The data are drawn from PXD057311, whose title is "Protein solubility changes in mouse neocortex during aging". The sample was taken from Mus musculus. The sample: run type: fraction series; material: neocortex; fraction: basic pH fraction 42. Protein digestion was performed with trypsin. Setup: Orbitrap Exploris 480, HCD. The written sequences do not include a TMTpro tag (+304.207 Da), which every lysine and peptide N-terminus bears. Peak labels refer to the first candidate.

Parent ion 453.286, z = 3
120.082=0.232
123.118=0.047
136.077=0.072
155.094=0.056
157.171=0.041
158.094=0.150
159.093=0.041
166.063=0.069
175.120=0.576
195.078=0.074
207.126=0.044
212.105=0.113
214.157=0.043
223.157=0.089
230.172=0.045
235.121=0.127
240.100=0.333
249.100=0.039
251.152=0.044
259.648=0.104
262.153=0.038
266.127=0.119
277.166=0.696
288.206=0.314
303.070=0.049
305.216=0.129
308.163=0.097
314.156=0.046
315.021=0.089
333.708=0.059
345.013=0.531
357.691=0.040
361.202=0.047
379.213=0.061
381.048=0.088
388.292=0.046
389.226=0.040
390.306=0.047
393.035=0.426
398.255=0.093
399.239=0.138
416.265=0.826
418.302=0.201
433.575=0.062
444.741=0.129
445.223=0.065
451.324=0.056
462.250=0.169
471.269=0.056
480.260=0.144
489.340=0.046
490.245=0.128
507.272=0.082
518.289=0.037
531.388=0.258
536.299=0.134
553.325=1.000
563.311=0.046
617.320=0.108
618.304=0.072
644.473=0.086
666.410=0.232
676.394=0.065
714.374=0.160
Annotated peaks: [(175.120, "y1 +R"), (262.153, "y2 +S"), (480.260, "y4 +AF"), (617.320, "y5 +H"), (714.374, "y6 +P"), (357.691, "y6(2+)"), (418.302, "b1 +L"), (531.388, "b2 +L"), (644.473, "b3 +L"), (158.094, "y1-NH3"), (462.250, "y4-H2O"), (390.306, "a1"), (120.082, "imm F"), (305.216, "cleaved tag")]
Call: LLLPHAFSR, probability 99%
PTMs: only the fixed ones
Explained intensity: 24%
Backbone bonds with an ion: 7 of 8
Measured neutral mass: 1356.836 Da